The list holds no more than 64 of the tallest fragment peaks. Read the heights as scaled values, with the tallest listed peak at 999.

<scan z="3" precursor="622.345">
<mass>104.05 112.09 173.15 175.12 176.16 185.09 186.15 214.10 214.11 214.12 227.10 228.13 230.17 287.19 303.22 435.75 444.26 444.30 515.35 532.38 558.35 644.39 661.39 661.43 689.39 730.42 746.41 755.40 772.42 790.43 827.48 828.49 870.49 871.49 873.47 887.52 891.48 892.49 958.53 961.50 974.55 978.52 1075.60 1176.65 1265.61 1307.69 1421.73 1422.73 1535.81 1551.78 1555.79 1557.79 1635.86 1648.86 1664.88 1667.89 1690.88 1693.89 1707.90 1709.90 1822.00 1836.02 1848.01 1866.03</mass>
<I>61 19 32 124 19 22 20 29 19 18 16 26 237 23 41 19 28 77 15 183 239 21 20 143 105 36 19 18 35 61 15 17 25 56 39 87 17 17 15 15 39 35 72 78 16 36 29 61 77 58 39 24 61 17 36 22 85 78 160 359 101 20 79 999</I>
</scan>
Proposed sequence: [TMT6plex]-TLNMTTSPEEK[TMT6plex]R
Posterior probability: 99%
Modifications: a TMT 6/10/11-plex tag on the N-terminus and a TMT 6/10/11-plex tag on K11 | Chemical formula: C73[13C]8H139N19[15N]2O26S | Calculated monoisotopic mass: 1864.0130 Da | Share of listed intensity explained: 41% | Cleavages seen: 9 of 11 | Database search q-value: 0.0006 | Protein: GMP synthase [glutamine-hydrolyzing] (GMPS, P49915) | Residues: 326-337 | Residues whose order the peaks leave open: T1-L2, P8-E9
Fragment assignments: 558.35: b3, 230.17: whole tag, 532.38: y2, 661.43: y3, 175.12: y1, 689.39: b4, 887.52: y5, 1176.65: y8, 444.30: b2, 1075.60: y7, 790.43: b5, 104.05: imm. M, 303.22: a1, 873.47: b6-18, 974.55: y6, 1307.69: y9, 772.42: b5-18, 978.52: b7, 1421.73: y10, 444.26: y5^2, 870.49: y5-17, 644.39: y3-17, 661.39: a4, 112.09: imm. R-17, 435.75: y5-17^2, 892.49: b6 13C, 891.48: b6, 515.35: y2-17

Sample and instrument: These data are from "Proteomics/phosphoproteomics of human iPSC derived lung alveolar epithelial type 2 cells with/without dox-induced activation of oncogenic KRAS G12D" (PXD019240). The sample was obtained from Homo sapiens. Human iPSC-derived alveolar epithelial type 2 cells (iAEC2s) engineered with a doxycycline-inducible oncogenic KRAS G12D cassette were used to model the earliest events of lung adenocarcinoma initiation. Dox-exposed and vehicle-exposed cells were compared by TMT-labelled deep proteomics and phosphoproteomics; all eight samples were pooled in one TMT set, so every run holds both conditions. Recorded for this sample: strain: iPSC line with NKX2-1 GFP and SFTPC tdTomato reporters; material: iPSC-derived alveolar epithelial type 2 cells; genotype: doxycycline-inducible KRAS G12D in AAVS1; extract: whole proteome; tmt mix: doxycycline vs vehicle. Digestion of the proteins employed trypsin. Data were collected on Q Exactive HF-X. Fragment m/z values are singly charged equivalents where a charge could be assigned, and as recorded otherwise.